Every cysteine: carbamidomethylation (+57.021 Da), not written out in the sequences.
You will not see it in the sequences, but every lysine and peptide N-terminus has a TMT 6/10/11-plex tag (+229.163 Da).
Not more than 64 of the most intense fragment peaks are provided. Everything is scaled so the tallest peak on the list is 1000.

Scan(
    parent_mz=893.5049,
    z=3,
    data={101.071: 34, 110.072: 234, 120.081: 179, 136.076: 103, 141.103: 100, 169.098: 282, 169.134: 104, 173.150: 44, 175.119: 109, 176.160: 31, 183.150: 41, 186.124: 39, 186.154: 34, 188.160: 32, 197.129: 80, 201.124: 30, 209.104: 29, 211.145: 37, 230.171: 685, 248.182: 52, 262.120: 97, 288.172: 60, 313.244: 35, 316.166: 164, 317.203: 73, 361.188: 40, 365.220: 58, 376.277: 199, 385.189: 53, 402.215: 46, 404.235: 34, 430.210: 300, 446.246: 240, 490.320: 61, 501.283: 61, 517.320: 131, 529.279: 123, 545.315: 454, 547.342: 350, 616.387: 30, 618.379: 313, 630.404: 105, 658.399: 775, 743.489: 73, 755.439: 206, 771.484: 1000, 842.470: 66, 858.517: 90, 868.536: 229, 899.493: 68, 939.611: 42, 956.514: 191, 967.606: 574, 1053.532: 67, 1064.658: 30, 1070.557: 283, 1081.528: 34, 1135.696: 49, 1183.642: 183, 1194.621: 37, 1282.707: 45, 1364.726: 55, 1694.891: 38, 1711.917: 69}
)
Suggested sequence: SEVILPVPAFNVINGGSHAGNK
Posterior probability: 99%
Not ruled out: -
Mods: only the fixed ones | Mass error: -1.1 ppm | Bond coverage: 20 of 21 | Taxon: Homo sapiens | Precursor neutral mass: 2677.493 Da | Peptide ends: one end was not made by the enzyme
Peak annotations: 110.072 (imm(H)), 120.081 (imm(F)), 141.103 (int(PA-CO)), 169.098 (int(PA)), 169.134 (int(PV-CO)), 183.150 (int(LP-CO)), 197.129 (int(PV)), 209.104 (int(HA)), 211.145 (int(LP)), 230.171 (cleaved tag), 262.120 (int(FN)), 316.166 (int(PAF)), 317.203 (b1+), 361.188 (int(FNV)), 365.220 (int(PVPA)), 376.277 (y1+), 430.210 (int(PAFN)), 446.246 (b2+), 490.320 (y2+), 517.320 (a3+), 529.279 (int(PAFNV)), 545.315 (b3+), 547.342 (y3+), 618.379 (y4+), 630.404 (a4+), 658.399 (b4+), 743.489 (a5+), 755.439 (y5+), 771.484 (b5+), 842.470 (y6+), 868.536 (b6+), 899.493 (y7+), 939.611 (a7+), 956.514 (y8+), 967.606 (b7+), 1053.532 (y9-NH3+), 1064.658 (b8+), 1070.557 (y9+), 1135.696 (b9+), 1183.642 (y10+), 1282.707 (y11+), 1694.891 (y15-NH3+), 1711.917 (y15+)

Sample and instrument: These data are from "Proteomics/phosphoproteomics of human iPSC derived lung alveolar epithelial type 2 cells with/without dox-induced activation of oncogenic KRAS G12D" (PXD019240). Organism: Homo sapiens. The sample: strain: iPSC line with NKX2-1 GFP and SFTPC tdTomato reporters; material: iPSC-derived alveolar epithelial type 2 cells; genotype: doxycycline-inducible KRAS G12D in AAVS1; extract: whole proteome; tmt mix: doxycycline vs vehicle. Enzyme: trypsin. Acquisition was done on Q Exactive HF-X. Note that fragments of known charge are reported as if singly charged.